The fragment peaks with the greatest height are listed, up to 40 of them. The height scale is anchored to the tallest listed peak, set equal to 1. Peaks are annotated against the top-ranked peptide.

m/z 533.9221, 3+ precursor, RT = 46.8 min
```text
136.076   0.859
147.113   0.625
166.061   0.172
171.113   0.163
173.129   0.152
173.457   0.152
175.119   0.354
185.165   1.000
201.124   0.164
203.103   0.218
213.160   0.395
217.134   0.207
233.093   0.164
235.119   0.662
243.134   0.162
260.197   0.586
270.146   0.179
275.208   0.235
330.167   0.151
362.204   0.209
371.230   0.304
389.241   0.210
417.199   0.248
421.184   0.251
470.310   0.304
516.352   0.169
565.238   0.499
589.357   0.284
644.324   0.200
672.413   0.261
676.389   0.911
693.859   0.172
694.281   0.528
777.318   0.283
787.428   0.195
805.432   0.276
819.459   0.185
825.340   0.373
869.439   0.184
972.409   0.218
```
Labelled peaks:
y1 147.113
y2 260.197
y3 389.241
y5 589.357
y6 676.389
y7 805.432
b2 235.119
b4 421.184
b6 565.238
b7 694.281
y3-H2O 371.230
y7-H2O 787.428
b8-H2O 777.318
internal SI-CO 173.129
internal SI 201.124
internal IE 243.134
internal SIE 330.167
internal ESSI 417.199
Best candidate: PHADSGETESSIELK 0.99
Modifications: none | Formula: C66H106N18O28 | Explained intensity: 50% | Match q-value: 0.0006 | From protein: Outer membrane autotransporter barrel domain protein (HMPREF0397_1639, D5REK4) | Organism: Fusobacterium nucleatum | Measured neutral mass: 1598.744 Da

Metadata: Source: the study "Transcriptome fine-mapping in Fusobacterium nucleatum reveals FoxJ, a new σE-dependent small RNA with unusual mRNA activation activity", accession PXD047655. Species of origin: Fusobacterium nucleatum subsp. nucleatum ATCC 23726. Conditions of this sample: strain: ATCC 23726; material: cells; genome: NZ_CP028109.1. Digestion: trypsin. Spectra were acquired by HCD fragmentation; the instrument was Orbitrap Fusion.